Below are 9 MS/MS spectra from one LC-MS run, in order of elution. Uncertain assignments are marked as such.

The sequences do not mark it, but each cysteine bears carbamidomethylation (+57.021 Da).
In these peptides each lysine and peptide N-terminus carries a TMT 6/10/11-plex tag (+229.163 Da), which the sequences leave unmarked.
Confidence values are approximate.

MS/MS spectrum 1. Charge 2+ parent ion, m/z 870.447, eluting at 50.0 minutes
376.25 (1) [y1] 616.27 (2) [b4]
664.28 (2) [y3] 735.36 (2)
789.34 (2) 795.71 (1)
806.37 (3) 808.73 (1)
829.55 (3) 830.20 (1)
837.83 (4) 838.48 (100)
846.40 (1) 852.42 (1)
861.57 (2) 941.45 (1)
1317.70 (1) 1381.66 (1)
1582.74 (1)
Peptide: EAGEM[+15.9949]LQACQK via the M+1 peak, probability 0.85; alternatively something else, probability 0.15
Intensity explained: 4%; Species: Mus musculus

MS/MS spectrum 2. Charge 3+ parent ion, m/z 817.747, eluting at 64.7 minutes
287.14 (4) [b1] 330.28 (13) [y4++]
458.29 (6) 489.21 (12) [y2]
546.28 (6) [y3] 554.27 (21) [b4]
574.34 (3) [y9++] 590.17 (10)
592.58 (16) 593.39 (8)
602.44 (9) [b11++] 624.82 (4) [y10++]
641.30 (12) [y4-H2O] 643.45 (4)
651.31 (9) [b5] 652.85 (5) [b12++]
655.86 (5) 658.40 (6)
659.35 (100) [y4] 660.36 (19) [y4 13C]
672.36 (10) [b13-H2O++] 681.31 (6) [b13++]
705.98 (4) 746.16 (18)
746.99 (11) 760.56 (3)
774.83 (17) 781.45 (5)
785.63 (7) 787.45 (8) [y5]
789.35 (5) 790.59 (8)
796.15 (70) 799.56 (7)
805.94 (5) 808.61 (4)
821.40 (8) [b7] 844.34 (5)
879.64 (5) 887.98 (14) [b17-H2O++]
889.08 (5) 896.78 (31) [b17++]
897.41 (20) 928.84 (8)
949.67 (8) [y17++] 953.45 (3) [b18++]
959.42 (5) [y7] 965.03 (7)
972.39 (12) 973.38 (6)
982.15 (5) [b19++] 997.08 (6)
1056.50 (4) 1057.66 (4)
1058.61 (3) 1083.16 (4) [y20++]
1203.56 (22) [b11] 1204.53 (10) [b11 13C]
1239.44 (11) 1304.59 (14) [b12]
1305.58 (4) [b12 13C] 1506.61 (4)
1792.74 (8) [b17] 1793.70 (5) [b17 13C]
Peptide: GPP[+15.9949]GPP[+15.9949]GP[+15.9949]P[+15.9949]GVTGMDGQP[+15.9949]GP[+15.9949]K, probability 0.65; alternatively something else, probability 0.35

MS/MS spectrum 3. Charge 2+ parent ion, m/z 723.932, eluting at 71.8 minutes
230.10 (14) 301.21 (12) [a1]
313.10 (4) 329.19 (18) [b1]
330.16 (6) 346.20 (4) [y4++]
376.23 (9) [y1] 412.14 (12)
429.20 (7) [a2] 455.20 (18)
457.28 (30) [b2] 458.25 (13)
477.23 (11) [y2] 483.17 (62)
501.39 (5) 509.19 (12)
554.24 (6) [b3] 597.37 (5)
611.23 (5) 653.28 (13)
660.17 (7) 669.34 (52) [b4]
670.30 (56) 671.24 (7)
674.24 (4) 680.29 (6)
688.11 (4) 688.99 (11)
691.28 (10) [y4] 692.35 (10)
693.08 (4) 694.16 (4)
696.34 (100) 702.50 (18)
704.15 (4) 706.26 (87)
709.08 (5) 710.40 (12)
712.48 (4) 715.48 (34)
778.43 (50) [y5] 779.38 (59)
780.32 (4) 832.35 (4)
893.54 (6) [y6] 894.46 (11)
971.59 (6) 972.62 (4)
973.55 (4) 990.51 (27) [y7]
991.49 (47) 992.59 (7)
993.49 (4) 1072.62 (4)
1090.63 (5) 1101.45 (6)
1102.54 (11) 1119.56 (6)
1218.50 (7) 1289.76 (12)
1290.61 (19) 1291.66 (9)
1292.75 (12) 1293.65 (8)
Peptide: VQPN[+0.9840]STLTK, probability 0.99
Intensity explained: 23%; Species: Mus musculus

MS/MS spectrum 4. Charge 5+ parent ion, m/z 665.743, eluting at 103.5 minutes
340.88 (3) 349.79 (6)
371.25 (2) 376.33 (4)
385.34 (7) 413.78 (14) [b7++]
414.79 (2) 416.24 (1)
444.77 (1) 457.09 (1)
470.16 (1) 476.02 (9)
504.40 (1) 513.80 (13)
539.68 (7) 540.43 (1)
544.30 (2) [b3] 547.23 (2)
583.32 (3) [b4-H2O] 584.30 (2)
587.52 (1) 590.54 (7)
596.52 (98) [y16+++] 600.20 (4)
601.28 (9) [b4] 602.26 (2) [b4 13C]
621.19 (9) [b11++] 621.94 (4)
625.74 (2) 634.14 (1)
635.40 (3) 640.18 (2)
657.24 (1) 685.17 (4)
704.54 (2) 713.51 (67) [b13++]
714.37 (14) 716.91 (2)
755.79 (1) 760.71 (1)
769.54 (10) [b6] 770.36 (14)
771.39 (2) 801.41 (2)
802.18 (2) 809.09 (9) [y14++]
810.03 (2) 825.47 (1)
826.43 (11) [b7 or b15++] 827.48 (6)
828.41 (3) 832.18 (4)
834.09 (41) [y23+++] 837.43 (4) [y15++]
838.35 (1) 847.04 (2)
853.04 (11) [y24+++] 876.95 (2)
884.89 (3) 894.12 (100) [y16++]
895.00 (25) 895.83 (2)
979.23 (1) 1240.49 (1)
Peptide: GEQGPAGPP[+15.9949]GFQGLP[+15.9949]GPSGTTGEVGKP[+15.9949]GER, probability 0.60; alternatively GEQGPAGP[+15.9949]PGFQGLP[+15.9949]GPSGTTGEVGKP[+15.9949]GER, probability 0.10; alternatively something else, probability 0.30
Too few site-determining ions to place the modification firmly.

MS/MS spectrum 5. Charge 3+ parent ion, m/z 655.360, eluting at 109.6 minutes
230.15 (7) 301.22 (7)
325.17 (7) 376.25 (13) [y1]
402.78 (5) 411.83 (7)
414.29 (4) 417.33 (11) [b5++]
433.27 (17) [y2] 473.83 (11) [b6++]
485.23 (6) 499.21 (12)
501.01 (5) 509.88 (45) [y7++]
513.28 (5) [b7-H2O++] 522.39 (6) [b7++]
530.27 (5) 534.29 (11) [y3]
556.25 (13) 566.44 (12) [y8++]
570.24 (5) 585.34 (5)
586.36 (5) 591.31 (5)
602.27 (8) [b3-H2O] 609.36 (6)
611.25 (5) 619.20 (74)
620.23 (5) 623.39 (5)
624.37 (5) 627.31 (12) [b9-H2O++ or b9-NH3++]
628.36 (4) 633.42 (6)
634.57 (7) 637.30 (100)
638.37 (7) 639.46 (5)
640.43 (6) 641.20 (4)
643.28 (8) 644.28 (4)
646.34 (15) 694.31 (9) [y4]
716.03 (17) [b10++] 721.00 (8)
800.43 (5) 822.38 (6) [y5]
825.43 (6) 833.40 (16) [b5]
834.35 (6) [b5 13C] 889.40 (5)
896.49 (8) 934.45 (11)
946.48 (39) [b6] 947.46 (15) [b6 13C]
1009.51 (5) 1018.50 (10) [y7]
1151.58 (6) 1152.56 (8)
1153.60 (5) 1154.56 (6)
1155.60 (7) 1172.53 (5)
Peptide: YNP[+15.9949]NVLPVQCTGK, probability 0.70; alternatively something else, probability 0.30

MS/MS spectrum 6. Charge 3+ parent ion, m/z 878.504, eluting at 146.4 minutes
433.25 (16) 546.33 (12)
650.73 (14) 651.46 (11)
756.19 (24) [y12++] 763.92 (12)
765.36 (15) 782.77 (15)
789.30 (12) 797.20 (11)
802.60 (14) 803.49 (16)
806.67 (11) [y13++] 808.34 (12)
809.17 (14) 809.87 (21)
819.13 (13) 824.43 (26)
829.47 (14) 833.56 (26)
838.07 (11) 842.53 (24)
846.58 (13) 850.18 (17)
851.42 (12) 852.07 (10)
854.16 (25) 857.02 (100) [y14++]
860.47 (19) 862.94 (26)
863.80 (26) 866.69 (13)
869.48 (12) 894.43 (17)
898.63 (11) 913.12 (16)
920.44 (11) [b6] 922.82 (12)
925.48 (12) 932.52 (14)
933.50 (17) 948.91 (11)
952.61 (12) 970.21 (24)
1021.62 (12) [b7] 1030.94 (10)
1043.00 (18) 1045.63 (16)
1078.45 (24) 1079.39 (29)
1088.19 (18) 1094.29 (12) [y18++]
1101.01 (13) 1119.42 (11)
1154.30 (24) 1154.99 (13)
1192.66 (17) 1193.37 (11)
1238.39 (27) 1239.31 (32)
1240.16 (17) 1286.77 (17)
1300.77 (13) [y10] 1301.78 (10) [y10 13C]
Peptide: SEMSQQTTPIPAPRPPLPVK via the M+1 peak, probability 0.65; alternatively something else, probability 0.35

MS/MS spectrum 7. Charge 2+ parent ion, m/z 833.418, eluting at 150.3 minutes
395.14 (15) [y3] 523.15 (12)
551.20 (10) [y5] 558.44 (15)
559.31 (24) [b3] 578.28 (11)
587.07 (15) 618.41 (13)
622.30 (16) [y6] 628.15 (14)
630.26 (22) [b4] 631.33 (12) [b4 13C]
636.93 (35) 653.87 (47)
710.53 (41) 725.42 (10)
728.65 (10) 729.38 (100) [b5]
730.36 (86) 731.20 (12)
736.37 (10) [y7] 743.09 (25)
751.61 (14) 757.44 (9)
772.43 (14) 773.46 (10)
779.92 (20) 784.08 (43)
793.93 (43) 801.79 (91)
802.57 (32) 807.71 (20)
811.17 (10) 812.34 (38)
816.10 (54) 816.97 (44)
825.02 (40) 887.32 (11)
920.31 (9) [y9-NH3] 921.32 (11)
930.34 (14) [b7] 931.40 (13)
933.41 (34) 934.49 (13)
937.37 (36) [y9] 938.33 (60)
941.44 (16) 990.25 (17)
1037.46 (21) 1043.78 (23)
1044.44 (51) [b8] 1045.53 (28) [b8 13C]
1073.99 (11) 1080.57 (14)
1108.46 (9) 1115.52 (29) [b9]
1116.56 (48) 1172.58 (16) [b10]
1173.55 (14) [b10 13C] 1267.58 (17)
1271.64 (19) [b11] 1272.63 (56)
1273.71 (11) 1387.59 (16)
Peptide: DLTAVSNNAGVDNF, probability 0.99
Intensity explained: 26%; Species: Mus musculus; Termini: one end was not made by the enzyme

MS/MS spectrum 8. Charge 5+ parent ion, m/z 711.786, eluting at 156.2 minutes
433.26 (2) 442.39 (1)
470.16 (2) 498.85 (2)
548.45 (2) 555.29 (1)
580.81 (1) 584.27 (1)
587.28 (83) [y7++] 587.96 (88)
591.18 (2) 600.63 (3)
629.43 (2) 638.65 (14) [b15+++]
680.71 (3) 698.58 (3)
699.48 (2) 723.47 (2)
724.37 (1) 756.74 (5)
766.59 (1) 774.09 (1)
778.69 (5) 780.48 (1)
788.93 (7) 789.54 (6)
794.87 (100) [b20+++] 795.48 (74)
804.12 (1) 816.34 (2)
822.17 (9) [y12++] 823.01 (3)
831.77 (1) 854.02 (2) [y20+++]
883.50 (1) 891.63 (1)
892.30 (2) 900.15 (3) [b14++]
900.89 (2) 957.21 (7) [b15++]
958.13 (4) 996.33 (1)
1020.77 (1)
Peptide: IPEQSVLLLHACAHNPTGVDPRPEQW[+3.9949]K, probability 0.80; alternatively something else, probability 0.20

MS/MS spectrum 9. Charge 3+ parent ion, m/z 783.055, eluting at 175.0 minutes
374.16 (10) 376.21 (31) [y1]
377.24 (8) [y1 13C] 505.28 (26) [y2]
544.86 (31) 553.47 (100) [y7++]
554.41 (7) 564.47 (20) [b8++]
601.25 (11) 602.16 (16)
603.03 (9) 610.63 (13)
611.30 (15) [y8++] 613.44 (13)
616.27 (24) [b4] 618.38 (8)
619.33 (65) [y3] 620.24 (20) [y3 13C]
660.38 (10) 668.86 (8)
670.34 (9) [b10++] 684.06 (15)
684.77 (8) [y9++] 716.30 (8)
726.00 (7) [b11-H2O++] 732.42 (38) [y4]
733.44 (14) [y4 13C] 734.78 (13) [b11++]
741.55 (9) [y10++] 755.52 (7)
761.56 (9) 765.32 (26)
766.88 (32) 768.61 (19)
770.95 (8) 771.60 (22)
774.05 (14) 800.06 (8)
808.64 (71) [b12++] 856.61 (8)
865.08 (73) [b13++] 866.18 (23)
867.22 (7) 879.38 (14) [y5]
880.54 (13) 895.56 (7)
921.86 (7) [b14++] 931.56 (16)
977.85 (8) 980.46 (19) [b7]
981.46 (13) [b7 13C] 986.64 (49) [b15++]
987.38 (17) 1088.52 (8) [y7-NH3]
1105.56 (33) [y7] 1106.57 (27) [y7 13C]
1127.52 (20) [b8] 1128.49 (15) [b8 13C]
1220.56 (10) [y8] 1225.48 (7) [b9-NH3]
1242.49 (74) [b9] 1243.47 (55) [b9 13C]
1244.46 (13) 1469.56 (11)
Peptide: SPSDYSNFDPEFLNEK, probability 0.99
Intensity explained: 68%; Species: Mus musculus

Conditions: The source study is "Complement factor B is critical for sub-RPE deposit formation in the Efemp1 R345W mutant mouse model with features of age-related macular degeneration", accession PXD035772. The sample derives from Mus musculus. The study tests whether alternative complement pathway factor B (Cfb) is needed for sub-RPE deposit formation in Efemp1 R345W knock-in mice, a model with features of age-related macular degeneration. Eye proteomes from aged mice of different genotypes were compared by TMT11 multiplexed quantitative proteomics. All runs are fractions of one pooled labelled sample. Proteins were cut into peptides with trypsin. Precursors were fragmented using CID; instrument: Orbitrap Fusion Lumos. Fragment masses are of low resolution, good to about 0.5 m/z.